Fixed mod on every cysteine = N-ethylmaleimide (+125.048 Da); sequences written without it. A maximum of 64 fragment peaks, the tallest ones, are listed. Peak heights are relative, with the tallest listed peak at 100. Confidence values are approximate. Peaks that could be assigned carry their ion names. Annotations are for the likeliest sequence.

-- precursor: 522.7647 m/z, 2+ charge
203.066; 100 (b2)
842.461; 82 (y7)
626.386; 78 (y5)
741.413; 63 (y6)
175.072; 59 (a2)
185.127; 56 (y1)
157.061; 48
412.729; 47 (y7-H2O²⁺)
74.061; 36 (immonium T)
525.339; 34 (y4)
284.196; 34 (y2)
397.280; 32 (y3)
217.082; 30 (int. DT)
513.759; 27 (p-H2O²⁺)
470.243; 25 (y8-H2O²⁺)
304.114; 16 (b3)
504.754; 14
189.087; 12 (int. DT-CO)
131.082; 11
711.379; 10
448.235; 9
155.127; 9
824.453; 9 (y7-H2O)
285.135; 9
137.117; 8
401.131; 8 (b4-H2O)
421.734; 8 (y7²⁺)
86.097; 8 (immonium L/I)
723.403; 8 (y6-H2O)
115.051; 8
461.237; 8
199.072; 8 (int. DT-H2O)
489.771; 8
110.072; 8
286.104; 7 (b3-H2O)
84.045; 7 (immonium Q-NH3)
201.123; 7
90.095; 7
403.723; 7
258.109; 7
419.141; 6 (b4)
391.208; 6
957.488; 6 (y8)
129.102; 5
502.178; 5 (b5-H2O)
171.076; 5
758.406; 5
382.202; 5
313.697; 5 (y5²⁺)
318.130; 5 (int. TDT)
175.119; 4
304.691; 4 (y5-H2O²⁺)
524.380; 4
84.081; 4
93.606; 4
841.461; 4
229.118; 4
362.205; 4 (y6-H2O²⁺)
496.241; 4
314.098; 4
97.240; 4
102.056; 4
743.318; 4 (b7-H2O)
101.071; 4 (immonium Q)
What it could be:
1. SDTDTQLVR(+10.01) | almost certain
Mods: a heavy SILAC label on R9; Molecular formula: C35[13C]6H71N9[15N]4O18; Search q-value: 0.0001; Source protein: Chaperonin containing TCP1 subunit 6 (CCT6, Q9VXQ5); Protein positions: 202-210; Precursor neutral mass: 1043.515 Da; Order not shown by the fragments: none

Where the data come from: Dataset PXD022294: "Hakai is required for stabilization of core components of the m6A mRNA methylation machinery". The sample derives from Drosophila melanogaster. Protease for the digest: trypsin. The measurements used Q Exactive Plus as the mass spectrometer and HCD for fragmentation.